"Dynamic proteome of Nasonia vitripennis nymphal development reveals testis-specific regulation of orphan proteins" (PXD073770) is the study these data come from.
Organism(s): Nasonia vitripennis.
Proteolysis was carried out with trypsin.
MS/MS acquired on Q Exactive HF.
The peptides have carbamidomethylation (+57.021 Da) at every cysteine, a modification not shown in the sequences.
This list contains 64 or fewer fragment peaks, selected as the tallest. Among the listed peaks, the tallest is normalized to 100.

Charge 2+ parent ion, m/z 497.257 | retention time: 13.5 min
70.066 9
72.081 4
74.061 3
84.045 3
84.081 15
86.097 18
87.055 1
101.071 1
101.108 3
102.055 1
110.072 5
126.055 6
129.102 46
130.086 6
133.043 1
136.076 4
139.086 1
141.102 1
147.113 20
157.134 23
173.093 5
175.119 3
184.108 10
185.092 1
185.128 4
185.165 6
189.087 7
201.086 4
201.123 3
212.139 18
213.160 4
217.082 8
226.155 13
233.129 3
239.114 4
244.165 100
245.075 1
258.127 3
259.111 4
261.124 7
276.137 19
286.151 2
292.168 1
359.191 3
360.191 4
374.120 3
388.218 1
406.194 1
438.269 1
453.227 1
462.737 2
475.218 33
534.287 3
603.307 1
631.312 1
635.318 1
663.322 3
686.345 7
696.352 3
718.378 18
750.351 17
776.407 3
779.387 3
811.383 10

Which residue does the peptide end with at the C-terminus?
K = lysine.

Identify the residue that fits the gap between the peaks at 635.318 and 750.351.
Between the peaks lies a gap of 115.033, matching aspartate (D), for which the residue mass is 115.027.

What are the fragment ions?
70.066	immonium P
72.081	immonium V
84.081	immonium K-NH3
101.108	immonium K
129.102	y1-H2O
130.086	y1-NH3
136.076	immonium Y
147.113	y1
212.139	b2-CH4SO
226.155	y2-H2O
233.129	internal PY-CO
244.165	y2
258.127	b2-H2O
259.111	b2-NH3
261.124	internal PY
276.137	b2
359.191	y3
360.191	internal PYV
475.218	internal PYVD
603.307	y5-H2O
635.318	b5
686.345	b6-CH4SO
718.378	y6
750.351	b6

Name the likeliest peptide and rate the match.
M(ox)KPYVDPK (99%)